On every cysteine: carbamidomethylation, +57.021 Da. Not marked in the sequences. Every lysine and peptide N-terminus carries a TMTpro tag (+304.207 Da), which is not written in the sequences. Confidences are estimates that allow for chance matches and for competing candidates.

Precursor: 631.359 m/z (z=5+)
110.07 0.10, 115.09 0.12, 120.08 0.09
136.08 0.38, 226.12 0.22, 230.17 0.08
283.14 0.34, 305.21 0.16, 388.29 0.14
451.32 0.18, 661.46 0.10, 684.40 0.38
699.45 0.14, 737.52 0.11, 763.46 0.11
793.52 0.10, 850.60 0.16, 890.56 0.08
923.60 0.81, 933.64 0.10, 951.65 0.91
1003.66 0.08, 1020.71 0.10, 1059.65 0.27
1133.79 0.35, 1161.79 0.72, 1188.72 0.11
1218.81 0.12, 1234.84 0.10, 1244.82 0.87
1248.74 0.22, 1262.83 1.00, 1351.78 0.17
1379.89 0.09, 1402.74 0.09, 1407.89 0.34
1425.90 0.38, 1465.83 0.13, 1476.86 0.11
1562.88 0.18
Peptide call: WKPPMIDNPNYQGIWKPR 99%
Molecular formula: C129[13C]21H229N31[15N]6O34S | Calculated mass: 3151.7575 Da | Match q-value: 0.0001 | From protein: Calnexin (Canx, P35565) | Residues: 384-401 | Species: Rattus norvegicus | Neutral mass: 3151.759 Da | Order not fixed by the main ion series: W1-K2, P3-M5, I6-D7, Q12-I14, W15-R18
Fragment annotation:
  923.60 b2
  136.08 imm. Y
  1248.74 b5
  1562.88 y10
  1351.78 y8
  305.21 whole tag
  1465.83 y9
  1476.86 b7
  1188.72 y7
  890.56 y4

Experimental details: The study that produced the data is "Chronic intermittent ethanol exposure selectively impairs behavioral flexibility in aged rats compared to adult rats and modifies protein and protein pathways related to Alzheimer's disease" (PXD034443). Taxonomy: Rattus norvegicus. The sample: material: hippocampus; time: aged (70 weeks old at start); tmt mix: ethanol gavage and water gavage rats; fraction: 3. Enzyme used for proteolysis: trypsin. Instrument of acquisition: Q Exactive HF.